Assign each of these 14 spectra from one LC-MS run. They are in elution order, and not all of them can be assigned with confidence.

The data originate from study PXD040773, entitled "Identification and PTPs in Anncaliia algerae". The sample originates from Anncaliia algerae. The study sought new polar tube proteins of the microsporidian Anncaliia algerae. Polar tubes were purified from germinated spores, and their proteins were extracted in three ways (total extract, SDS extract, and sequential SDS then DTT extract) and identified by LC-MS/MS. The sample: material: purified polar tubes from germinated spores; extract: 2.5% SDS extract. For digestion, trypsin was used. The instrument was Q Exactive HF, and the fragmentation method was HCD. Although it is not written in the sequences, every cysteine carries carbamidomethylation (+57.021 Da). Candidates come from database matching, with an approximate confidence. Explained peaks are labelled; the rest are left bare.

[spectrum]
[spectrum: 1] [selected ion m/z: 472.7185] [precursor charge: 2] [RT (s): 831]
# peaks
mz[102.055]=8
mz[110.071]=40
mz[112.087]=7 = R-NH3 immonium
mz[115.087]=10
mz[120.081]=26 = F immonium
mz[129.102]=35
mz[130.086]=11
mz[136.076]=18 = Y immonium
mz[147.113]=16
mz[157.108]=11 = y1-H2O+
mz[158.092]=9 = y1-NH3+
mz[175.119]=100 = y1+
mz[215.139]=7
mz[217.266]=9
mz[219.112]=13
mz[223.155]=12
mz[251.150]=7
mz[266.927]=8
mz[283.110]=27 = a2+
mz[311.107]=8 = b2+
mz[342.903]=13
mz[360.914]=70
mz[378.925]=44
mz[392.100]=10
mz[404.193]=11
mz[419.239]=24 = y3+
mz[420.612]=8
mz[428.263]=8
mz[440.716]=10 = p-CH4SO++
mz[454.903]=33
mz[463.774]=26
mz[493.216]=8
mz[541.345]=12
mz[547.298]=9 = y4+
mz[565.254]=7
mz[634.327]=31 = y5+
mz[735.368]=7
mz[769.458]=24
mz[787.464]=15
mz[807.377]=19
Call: M(ox)YSQPFR
Chance of being right: 0.70

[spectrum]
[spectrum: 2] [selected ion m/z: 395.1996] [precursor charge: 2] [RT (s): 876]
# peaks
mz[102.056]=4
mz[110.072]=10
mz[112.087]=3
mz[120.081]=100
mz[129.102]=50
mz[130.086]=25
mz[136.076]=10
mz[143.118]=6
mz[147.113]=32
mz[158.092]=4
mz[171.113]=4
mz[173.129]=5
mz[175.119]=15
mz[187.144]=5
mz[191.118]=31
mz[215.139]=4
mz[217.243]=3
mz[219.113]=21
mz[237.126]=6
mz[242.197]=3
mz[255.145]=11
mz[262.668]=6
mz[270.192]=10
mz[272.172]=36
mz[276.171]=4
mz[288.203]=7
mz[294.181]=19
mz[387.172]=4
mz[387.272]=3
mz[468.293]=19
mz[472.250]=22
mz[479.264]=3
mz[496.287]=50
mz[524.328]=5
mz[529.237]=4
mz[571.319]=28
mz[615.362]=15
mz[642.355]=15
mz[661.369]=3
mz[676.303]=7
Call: unidentified

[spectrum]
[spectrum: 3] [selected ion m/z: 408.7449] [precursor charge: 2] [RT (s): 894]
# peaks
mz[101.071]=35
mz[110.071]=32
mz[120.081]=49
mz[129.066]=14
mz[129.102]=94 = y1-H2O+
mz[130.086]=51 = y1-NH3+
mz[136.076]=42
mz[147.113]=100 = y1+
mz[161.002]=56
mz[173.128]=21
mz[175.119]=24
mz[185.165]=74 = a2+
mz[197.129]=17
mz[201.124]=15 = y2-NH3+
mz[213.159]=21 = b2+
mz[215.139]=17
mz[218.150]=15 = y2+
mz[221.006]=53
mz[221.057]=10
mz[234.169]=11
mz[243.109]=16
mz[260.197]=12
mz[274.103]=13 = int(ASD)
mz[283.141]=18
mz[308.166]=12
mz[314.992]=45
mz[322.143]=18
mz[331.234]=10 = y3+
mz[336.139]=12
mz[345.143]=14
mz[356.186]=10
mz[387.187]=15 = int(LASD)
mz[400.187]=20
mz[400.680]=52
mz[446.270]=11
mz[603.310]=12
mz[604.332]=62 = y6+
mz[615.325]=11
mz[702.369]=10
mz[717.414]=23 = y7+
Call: VLASDLAK
Chance of being right: 0.95
Mods: none | Calculated mass: 815.4753 Da | Mass error: -0.0 ppm | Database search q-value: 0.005

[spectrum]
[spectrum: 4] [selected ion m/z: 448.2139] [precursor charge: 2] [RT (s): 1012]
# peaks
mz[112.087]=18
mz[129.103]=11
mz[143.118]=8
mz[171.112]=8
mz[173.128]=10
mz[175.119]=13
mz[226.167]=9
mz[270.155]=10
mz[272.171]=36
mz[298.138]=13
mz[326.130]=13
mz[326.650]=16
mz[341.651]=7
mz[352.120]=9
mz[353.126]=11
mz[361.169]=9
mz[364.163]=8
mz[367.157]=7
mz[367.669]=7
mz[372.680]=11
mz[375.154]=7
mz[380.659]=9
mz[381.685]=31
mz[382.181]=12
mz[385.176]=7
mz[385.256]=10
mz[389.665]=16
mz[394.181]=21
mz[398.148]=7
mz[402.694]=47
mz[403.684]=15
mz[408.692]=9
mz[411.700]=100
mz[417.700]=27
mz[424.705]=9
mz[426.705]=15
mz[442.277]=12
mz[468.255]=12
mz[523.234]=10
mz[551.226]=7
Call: not identified

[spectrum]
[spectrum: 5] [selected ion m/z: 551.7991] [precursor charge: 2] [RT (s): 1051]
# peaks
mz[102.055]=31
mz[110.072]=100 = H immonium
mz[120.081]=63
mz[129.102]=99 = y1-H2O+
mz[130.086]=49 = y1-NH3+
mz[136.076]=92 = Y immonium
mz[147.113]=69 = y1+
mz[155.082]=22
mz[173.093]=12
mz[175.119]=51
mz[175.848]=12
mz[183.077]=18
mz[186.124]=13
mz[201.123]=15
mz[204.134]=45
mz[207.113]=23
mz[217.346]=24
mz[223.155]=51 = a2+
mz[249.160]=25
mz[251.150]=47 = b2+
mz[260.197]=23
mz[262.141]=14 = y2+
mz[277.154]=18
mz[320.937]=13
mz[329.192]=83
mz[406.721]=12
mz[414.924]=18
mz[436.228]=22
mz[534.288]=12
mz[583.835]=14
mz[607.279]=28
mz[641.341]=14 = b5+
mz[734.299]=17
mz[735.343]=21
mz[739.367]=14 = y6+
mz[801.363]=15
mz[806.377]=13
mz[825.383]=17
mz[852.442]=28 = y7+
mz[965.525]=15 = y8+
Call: HLIYNSIDK
Chance of being right: 0.95
Mods: none | Calculated mass: 1101.5819 Da | Mass error: +1.6 ppm | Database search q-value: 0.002

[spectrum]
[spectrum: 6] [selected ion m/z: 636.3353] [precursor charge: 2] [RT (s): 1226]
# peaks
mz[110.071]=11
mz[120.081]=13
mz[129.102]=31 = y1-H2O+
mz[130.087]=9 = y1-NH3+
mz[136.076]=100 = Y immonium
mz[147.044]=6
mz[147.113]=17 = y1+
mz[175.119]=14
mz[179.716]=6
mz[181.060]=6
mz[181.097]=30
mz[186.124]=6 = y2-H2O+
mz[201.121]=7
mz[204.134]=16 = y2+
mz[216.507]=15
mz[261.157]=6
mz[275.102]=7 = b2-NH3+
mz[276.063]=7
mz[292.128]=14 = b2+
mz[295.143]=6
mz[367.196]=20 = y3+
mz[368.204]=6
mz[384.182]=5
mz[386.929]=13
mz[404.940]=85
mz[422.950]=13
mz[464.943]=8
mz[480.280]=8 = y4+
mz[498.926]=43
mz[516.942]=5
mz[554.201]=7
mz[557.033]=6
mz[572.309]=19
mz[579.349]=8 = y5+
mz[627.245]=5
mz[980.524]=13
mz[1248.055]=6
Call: YQSNSIVLYGK
Chance of being right: 0.99
Mods: none | Calculated mass: 1270.6558 Da | Mass error: +0.2 ppm | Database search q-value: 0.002

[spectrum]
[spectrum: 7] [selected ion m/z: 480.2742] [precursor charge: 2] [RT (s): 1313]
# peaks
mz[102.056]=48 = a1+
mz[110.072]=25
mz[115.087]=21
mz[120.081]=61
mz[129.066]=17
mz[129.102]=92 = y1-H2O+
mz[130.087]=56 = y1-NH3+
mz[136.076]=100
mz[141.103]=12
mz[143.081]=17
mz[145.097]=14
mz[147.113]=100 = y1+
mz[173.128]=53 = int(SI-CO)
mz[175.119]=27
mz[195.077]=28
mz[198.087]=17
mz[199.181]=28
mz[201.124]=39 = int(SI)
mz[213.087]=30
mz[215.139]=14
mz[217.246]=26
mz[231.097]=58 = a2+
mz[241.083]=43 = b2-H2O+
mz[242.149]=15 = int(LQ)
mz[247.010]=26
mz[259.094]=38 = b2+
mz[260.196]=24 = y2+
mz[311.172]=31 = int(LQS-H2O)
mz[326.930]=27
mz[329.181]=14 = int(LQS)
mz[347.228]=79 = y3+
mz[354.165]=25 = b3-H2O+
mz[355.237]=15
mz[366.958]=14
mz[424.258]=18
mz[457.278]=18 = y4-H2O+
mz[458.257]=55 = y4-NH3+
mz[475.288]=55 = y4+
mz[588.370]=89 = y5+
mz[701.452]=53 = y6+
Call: EELLQSIK
Chance of being right: 0.98
Mods: none | Calculated mass: 958.5335 Da | Mass error: +0.3 ppm | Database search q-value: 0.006

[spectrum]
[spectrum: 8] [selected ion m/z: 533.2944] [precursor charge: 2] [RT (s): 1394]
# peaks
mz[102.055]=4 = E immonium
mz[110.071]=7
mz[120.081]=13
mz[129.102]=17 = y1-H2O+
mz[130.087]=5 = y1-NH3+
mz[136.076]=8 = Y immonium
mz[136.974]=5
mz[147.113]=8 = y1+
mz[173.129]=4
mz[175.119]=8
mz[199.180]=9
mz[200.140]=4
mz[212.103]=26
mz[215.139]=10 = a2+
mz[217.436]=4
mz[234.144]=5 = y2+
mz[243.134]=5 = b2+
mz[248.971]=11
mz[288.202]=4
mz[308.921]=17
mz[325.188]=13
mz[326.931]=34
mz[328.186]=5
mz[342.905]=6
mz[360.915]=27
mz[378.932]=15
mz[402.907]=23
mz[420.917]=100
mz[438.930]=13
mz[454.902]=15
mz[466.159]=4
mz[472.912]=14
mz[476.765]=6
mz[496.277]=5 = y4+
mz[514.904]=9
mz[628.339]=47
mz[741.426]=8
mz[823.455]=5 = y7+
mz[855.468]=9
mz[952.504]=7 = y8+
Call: IEDLVYVSK
Chance of being right: 0.90
Mods: none | Calculated mass: 1064.5754 Da | Mass error: -1.1 ppm | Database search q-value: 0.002

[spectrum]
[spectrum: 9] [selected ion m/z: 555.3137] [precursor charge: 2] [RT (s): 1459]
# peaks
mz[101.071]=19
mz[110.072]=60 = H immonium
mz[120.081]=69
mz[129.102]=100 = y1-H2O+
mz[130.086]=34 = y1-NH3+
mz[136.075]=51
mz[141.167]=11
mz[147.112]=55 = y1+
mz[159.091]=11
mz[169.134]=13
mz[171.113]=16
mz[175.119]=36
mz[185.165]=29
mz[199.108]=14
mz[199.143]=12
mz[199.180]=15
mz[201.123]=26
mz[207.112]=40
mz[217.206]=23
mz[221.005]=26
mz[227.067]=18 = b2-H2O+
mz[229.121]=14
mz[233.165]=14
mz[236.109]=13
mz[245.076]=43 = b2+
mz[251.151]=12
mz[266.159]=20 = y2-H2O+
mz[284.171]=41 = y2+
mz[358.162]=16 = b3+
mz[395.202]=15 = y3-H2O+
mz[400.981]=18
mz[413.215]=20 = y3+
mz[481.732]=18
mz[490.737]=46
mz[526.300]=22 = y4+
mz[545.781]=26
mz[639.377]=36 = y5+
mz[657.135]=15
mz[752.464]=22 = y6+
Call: EDLLLIEHK
Chance of being right: 0.99
Mods: none | Calculated mass: 1108.6128 Da | Mass error: +0.0 ppm | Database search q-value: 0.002

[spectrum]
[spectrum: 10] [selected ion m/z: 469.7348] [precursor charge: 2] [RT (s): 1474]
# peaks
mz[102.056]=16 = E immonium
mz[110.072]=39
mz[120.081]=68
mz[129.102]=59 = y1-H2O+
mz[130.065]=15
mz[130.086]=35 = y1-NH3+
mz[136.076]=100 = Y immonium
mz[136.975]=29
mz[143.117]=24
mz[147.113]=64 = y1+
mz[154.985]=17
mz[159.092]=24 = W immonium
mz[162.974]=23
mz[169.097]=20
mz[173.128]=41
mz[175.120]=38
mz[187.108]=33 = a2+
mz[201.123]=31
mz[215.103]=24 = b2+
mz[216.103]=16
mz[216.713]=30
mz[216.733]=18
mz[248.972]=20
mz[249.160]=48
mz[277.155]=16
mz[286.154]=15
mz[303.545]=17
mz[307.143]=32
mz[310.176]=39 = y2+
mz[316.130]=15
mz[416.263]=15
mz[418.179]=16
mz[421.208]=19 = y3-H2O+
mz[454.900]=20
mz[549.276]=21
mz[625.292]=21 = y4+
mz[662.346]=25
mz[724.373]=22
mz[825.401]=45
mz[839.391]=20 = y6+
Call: VDVWEYK
Chance of being right: 0.85
Mods: none | Calculated mass: 937.4545 Da | Mass error: +0.5 ppm | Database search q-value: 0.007

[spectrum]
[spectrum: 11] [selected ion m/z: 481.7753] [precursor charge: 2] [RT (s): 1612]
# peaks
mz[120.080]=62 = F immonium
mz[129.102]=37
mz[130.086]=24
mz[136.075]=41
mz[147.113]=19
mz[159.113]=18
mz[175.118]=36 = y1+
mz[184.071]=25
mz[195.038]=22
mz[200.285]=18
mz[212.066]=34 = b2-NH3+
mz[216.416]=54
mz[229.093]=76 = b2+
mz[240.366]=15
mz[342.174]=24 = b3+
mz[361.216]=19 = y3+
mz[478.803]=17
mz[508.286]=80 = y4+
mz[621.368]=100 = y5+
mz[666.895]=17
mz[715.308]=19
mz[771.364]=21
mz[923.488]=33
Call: NNLLFVSR
Chance of being right: 0.90
Mods: none | Calculated mass: 961.5345 Da | Mass error: +1.6 ppm | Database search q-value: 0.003

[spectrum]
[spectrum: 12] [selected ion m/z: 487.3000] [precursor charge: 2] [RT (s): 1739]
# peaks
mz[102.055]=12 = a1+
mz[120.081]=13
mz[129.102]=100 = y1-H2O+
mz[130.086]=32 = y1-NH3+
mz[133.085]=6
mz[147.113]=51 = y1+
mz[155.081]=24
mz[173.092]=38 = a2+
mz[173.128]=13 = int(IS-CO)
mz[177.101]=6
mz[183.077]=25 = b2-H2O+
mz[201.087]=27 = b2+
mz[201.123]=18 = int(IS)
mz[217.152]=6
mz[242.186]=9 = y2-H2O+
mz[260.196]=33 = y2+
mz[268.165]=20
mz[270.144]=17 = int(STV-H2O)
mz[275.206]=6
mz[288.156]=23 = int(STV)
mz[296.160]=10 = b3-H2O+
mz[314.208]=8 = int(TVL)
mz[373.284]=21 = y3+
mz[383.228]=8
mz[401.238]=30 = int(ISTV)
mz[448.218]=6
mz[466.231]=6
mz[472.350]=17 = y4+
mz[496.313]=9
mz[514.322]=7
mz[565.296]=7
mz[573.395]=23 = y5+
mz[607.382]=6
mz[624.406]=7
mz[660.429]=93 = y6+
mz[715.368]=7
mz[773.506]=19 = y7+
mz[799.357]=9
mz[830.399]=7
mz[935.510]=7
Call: EAISTVLLK
Chance of being right: 0.99
Mods: none | Calculated mass: 972.5855 Da | Mass error: -0.1 ppm | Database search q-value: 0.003

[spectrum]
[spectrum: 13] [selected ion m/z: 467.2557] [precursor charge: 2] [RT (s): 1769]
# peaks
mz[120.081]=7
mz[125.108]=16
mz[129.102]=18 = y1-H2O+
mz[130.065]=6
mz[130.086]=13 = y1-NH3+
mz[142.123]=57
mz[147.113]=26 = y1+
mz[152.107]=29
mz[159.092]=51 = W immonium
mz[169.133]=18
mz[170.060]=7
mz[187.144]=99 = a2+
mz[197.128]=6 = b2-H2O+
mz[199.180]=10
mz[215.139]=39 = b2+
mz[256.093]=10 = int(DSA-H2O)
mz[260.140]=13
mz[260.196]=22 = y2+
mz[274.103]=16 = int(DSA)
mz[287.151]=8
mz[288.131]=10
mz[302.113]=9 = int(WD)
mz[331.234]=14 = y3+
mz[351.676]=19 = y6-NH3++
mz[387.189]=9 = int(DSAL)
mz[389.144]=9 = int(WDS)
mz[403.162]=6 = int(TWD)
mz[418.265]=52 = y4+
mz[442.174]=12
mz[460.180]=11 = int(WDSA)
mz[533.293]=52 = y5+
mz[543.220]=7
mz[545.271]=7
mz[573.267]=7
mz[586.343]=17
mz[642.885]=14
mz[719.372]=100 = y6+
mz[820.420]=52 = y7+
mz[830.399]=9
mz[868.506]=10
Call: LTWDSALK
Chance of being right: 0.99
Mods: none | Calculated mass: 932.4967 Da | Mass error: +0.1 ppm | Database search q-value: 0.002

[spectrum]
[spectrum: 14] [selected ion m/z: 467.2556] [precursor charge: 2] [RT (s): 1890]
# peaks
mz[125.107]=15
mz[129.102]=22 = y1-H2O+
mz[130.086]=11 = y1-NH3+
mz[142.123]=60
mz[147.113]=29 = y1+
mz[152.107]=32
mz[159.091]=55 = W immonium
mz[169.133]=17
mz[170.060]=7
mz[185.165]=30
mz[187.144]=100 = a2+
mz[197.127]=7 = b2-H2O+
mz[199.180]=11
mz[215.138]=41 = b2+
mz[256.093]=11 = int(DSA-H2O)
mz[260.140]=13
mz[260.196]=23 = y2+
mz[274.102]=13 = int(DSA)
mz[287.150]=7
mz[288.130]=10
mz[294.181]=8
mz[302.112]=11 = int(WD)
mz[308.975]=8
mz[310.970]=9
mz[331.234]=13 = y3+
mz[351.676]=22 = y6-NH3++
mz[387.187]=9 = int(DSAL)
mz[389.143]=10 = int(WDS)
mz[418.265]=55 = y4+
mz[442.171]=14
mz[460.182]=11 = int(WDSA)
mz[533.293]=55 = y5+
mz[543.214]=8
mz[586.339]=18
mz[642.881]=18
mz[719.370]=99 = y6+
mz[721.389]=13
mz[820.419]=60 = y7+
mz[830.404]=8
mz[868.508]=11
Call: LTWDSALK
Chance of being right: 0.99
Mods: none | Calculated mass: 932.4967 Da | Mass error: -0.1 ppm | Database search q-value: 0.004